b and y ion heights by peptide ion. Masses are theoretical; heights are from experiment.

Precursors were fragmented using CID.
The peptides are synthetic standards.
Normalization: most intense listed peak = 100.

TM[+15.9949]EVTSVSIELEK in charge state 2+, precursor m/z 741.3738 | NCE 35
249.0903:15 "b2"
276.1554:3 "y2"
359.7027:4 "y6²⁺"
378.1329:14 "b3"
389.2395:6 "y3"
409.2369:1 "y7²⁺"
477.2014:26 "b4"
503.2768:3 "y9²⁺"
518.2820:15 "y4"
578.2490:10 "b5"
631.3661:14 "y5"
665.2811:5 "b6"
690.8500:6 "y12²⁺"
718.3981:58 "y6"
764.3495:8 "b7"
817.4666:15 "y7"
851.3815:2 "b8"
904.4986:40 "y8"
964.4656:3 "b9"
1005.5463:100 "y9"
1093.5082:4 "b10"
1104.6146:23 "y10"
1206.5923:11 "b11"
1233.6572:54 "y11"
1335.6348:7 "b12"
1380.6926:1 "y12"

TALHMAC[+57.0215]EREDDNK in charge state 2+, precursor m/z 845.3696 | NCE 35
261.1557:25 "y2"
286.1761:2 "b3"
376.1827:21 "y3"
393.1753:1 "b7²⁺"
423.2350:31 "b4"
453.2016:2 "y7²⁺"
457.6966:1 "b8²⁺"
491.2096:10 "y4"
533.2169:1 "y8²⁺"
554.2755:37 "b5"
568.7355:1 "y9²⁺"
600.2684:2 "b10²⁺"
620.2522:7 "y5"
625.3126:25 "b6"
657.7819:12 "b11²⁺"
702.7852:88 "y11²⁺"
715.2953:66 "b12²⁺"
759.3272:73 "y12²⁺"
772.3168:93 "b13²⁺"
776.3533:31 "y6"
785.3433:13 "b7"
905.3959:9 "y7"
914.3859:23 "b8"
1065.4265:35 "y8"
1070.4869:10 "b9"
1136.4636:77 "y9"
1199.5295:15 "b10"
1267.5042:59 "y10"
1314.5565:47 "b11"
1404.5631:10 "y11"
1429.5835:100 "b12"
1517.6471:1 "y12"
1543.6263:2 "b13"
1588.6842:1 "y13"

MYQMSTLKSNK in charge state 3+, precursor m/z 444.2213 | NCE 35
131.0815:1 "y2²⁺"
147.1128:1 "y1"
238.6450:1 "y4²⁺"
261.1557:1 "y2"
295.1111:10 "b2"
295.1870:10 "y5²⁺"
345.7109:2 "y6²⁺"
348.1878:1 "y3"
389.2269:3 "y7²⁺"
423.1697:5 "b3"
454.7471:11 "y8²⁺"
476.2827:2 "y4"
492.2381:1 "b8²⁺"
518.7764:53 "y9²⁺"
535.7541:1 "b9²⁺"
554.2101:1 "b4"
589.3668:1 "y5"
592.7756:2 "b10²⁺"
600.3081:100 "y10²⁺"
641.2422:1 "b5"
690.4145:1 "y6"
742.2899:1 "b6"
777.4465:2 "y7"
855.3739:1 "b7"
908.4870:1 "y8"
983.4689:1 "b8"
1036.5455:1 "y9"
1070.5009:1 "b9"

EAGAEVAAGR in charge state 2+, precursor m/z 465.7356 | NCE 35
175.1190:2 "y1"
201.0870:4 "b2"
232.1404:22 "y2"
237.1452:1 "y5²⁺"
258.1085:6 "b3"
301.6665:2 "y6²⁺"
303.1775:36 "y3"
329.1456:3 "b4"
337.1850:1 "y7²⁺"
365.6957:4 "y8²⁺"
374.2146:100 "y4"
401.2143:1 "y9²⁺"
458.1881:3 "b5"
473.2831:60 "y5"
557.2566:6 "b6"
602.3256:37 "y6"
628.2937:4 "b7"
673.3628:2 "y7"
699.3308:3 "b8"
730.3842:13 "y8"
756.3522:1 "b9"
801.4213:1 "y9"

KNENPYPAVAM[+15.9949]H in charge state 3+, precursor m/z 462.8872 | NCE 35
156.0768:3 "y1"
237.1125:1 "y4²⁺"
243.1452:1 "b2"
243.6190:1 "b4²⁺"
292.1454:12 "b5²⁺"
303.1122:1 "y2"
321.1574:51 "y6²⁺"
372.1878:1 "b3"
373.6770:51 "b6²⁺"
374.1493:51 "y3"
422.2034:4 "b7²⁺"
451.2155:8 "y8²⁺"
457.7220:1 "b8²⁺"
473.2177:3 "y4"
486.2307:9 "b4"
507.2562:5 "b9²⁺"
508.2369:1 "y9²⁺"
542.7747:2 "b10²⁺"
544.2548:4 "y5"
583.2834:15 "b5"
616.2924:1 "b11²⁺"
629.7797:5 "y11²⁺"
641.3076:100 "y6"
746.3468:20 "b6"
804.3709:1 "y7"
843.3995:1 "b7"
901.4236:1 "y8"
914.4366:1 "b8"
1015.4666:1 "y9"
1084.5422:1 "b10"

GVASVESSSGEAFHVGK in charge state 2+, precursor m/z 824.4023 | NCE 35
303.2027:12 "y3"
315.1663:6 "b4"
414.2347:11 "b5"
440.2616:21 "y4"
466.2352:1 "y9²⁺"
543.2773:10 "b6"
553.2673:9 "y11²⁺"
587.3300:32 "y5"
617.7886:8 "y12²⁺"
630.3093:12 "b7"
658.3671:43 "y6"
667.3228:14 "y13²⁺"
673.3046:6 "b14²⁺"
710.8388:53 "y14²⁺"
717.3414:12 "b8"
722.8388:23 "b15²⁺"
746.3574:63 "y15²⁺"
751.3495:27 "b16²⁺"
787.4097:43 "y7"
795.8915:59 "y16²⁺"
804.3734:14 "b9"
844.4312:50 "y8"
861.3948:6 "b10"
931.4632:51 "y9"
990.4374:13 "b11"
1018.4952:70 "y10"
1061.4746:10 "b12"
1105.5272:100 "y11"
1208.5430:12 "b13"
1234.5698:97 "y12"
1333.6383:14 "y13"
1345.6019:20 "b14"
1420.6703:7 "y14"
1444.6703:52 "b15"
1491.7074:1 "y15"
1501.6918:14 "b16"

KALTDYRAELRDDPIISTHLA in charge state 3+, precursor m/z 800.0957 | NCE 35
264.6425:1 "y5²⁺"
265.1526:1 "b5²⁺"
313.2234:1 "b3"
321.1845:1 "y6²⁺"
340.1979:2 "y3"
346.6843:1 "b6²⁺"
414.2711:1 "b4"
426.2529:1 "y8²⁺"
441.2456:1 "y4"
524.7747:1 "b9²⁺"
528.2776:2 "y5"
529.2980:4 "b5"
541.2798:1 "y10²⁺"
581.3168:1 "b10²⁺"
619.3304:1 "y11²⁺"
641.3617:2 "y6"
659.3673:2 "b11²⁺"
675.8724:10 "y12²⁺"
692.3614:1 "b6"
754.4457:3 "y7"
774.3943:100 "b13²⁺"
775.9123:7 "y14²⁺"
848.4625:1 "b7"
851.4985:22 "y8"
853.9628:2 "y15²⁺"
879.4626:3 "b15²⁺"
919.4996:1 "b8"
936.0047:14 "b16²⁺"
966.5255:2 "y9"
979.5208:5 "b17²⁺"
993.0080:1 "y17²⁺"
1030.0446:23 "b18²⁺"
1043.5319:1 "y18²⁺"
1048.5422:7 "b9"
1081.5524:1 "y10"
1098.5740:16 "b19²⁺"
1135.5924:4 "y20²⁺"
1161.6262:1 "b10"
1237.6536:1 "y11"
1317.7274:1 "b11"
1350.7375:1 "y12"
1432.7543:1 "b12"
1547.7812:1 "b13"

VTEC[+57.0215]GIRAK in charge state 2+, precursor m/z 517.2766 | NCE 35
147.1128:9 "y1"
201.1234:37 "b2"
218.1499:11 "y2"
244.1712:13 "y4²⁺"
272.6819:28 "y5²⁺"
330.1660:27 "b3"
352.6972:22 "y6²⁺"
374.2510:45 "y3"
408.7053:12 "b7²⁺"
417.2185:61 "y7²⁺"
444.2238:20 "b8²⁺"
467.7424:100 "y8²⁺"
487.3351:98 "y4"
490.1966:39 "b4"
544.3566:43 "y5"
547.2181:8 "b5"
704.3872:93 "y6"
816.4033:36 "b7"
833.4298:69 "y7"
887.4404:78 "b8"
934.4775:4 "y8"

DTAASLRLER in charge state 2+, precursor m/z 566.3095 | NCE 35
175.1190:4 "y1"
217.0819:1 "b2"
288.1190:1 "b3"
304.1616:1 "y2"
343.7190:1 "y5²⁺"
358.1903:1 "b7²⁺"
359.1561:1 "b4"
387.2350:1 "y6²⁺"
414.7323:1 "b8²⁺"
417.2456:3 "y3"
422.7536:1 "y7²⁺"
446.1881:1 "b5"
458.2722:2 "y8²⁺"
508.7960:100 "y9²⁺"
559.2722:1 "b6"
573.3467:1 "y4"
686.4308:1 "y5"
715.3734:2 "b7"
773.4628:1 "y6"
828.4574:4 "b8"
844.4999:1 "y7"
915.5370:1 "y8"
957.5000:14 "b9"

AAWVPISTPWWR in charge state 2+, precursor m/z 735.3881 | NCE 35
329.1608:18 "b3"
361.1983:1 "y2"
416.7086:1 "y6²⁺"
428.2292:29 "b4"
473.2507:1 "y7²⁺"
521.7771:5 "y8²⁺"
525.2820:2 "b5"
547.2776:1 "y3"
571.3113:6 "y9²⁺"
638.3661:6 "b6"
644.3303:10 "y4"
664.3510:9 "y10²⁺"
745.3780:5 "y5"
826.4457:6 "b8"
832.4100:5 "y6"
923.4985:3 "b9"
945.4941:2 "y7"
1042.5469:100 "y8"
1109.5779:1 "b10"
1141.6152:2 "y9"
1295.6571:2 "b11"

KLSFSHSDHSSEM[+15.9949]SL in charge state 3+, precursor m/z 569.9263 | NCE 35
165.1128:1 "b3²⁺"
219.1339:13 "y2"
242.1863:2 "b2"
282.1630:1 "b5²⁺"
329.2183:3 "b3"
350.6925:2 "b6²⁺"
366.1693:6 "y3"
394.2085:5 "b7²⁺"
403.6711:2 "y7²⁺"
451.7220:4 "b8²⁺"
461.1846:3 "y8²⁺"
476.2867:7 "b4"
495.2119:24 "y4"
504.7006:10 "y9²⁺"
520.2514:64 "b9²⁺"
563.3188:6 "b5"
563.7675:7 "b10²⁺"
573.2300:1 "y10²⁺"
582.2440:1 "y5"
607.2834:6 "b11²⁺"
616.7460:2 "y11²⁺"
669.2760:3 "y6"
671.8047:29 "b12²⁺"
690.2803:4 "y12²⁺"
700.3777:4 "b6"
733.7963:12 "y13²⁺"
745.3224:100 "b13²⁺"
787.4097:1 "b7"
788.8384:90 "b14²⁺"
790.3383:39 "y14²⁺"
806.3349:4 "y7"
902.4366:2 "b8"
921.3618:3 "y8"
1008.3939:2 "y9"
1039.4956:1 "b9"
1232.4849:1 "y11"

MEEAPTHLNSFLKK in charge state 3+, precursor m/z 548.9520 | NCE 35
194.6496:1 "y3²⁺"
261.0904:27 "b2"
268.1837:1 "y4²⁺"
275.2078:1 "y2"
311.6998:1 "y5²⁺"
368.7213:1 "y6²⁺"
388.2918:1 "y3"
390.1329:8 "b3"
398.6683:1 "b7²⁺"
425.2633:1 "y7²⁺"
455.2104:1 "b8²⁺"
461.1701:5 "b4"
493.7927:2 "y8²⁺"
535.3602:1 "y4"
544.3166:1 "y9²⁺"
558.2228:1 "b5"
592.8430:22 "y10²⁺"
622.3923:1 "y5"
628.3615:21 "y11²⁺"
629.2820:26 "b11²⁺"
659.2705:1 "b6"
685.8241:2 "b12²⁺"
692.8828:95 "y12²⁺"
736.4352:3 "y6"
749.8716:4 "b13²⁺"
757.4041:100 "y13²⁺"
796.3294:1 "b7"
849.5193:2 "y7"
909.4135:1 "b8"
986.5782:1 "y8"
1023.4564:1 "b9"
1087.6259:1 "y9"
1110.4884:1 "b10"
1184.6786:1 "y10"
1255.7157:1 "y11"
1257.5569:1 "b11"
1370.6409:1 "b12"

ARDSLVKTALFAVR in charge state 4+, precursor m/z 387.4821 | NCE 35
137.5973:1 "y2²⁺"
172.0899:1 "b3²⁺"
173.1159:8 "y3²⁺"
175.1190:11 "y1"
228.1455:1 "b2"
246.6501:38 "y4²⁺"
257.4888:1 "b7³⁺"
272.1479:2 "b5²⁺"
274.1874:25 "y2"
291.1714:1 "b8³⁺"
302.5237:1 "y8³⁺"
303.1921:2 "y5²⁺"
314.8504:1 "b9³⁺"
321.6821:3 "b6²⁺"
335.5466:1 "y9³⁺"
343.1725:7 "b3"
345.2245:57 "y3"
352.5451:10 "b10³⁺"
373.2412:3 "y10³⁺"
401.5679:10 "b11³⁺"
402.2519:2 "y11³⁺"
425.2469:24 "b12³⁺"
430.2045:2 "b4"
436.2534:1 "b8²⁺"
440.5942:1 "y12³⁺"
453.2820:3 "y8²⁺"
458.2697:3 "b13³⁺"
471.7720:48 "b9²⁺"
492.2929:27 "y4"
492.6279:27 "y13³⁺"
502.8162:10 "y9²⁺"
528.3140:100 "b10²⁺"
543.2885:3 "b5"
559.3582:1 "y10²⁺"
601.8482:24 "b11²⁺"
605.3770:1 "y5"
637.3668:3 "b12²⁺"
642.3569:18 "b6"
660.3877:1 "y12²⁺"
676.4141:1 "y6"
770.4519:1 "b7"
777.4617:1 "y7"

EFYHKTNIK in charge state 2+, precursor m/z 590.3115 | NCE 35
260.1969:9 "y2"
277.1183:15 "b2"
289.1239:1 "b4²⁺"
302.1949:1 "y5²⁺"
353.1714:2 "b5²⁺"
370.7243:36 "y6²⁺"
374.2398:14 "y3"
440.1816:5 "b3"
452.2560:100 "y7²⁺"
460.7167:2 "b7²⁺"
475.2875:65 "y4"
517.2587:40 "b8²⁺"
525.7902:56 "y8²⁺"
577.2405:21 "b4"
603.3824:72 "y5"
705.3355:22 "b5"
740.4413:73 "y6"
806.3832:6 "b6"
903.5047:47 "y7"
920.4261:9 "b7"
1033.5101:45 "b8"
1050.5731:1 "y8"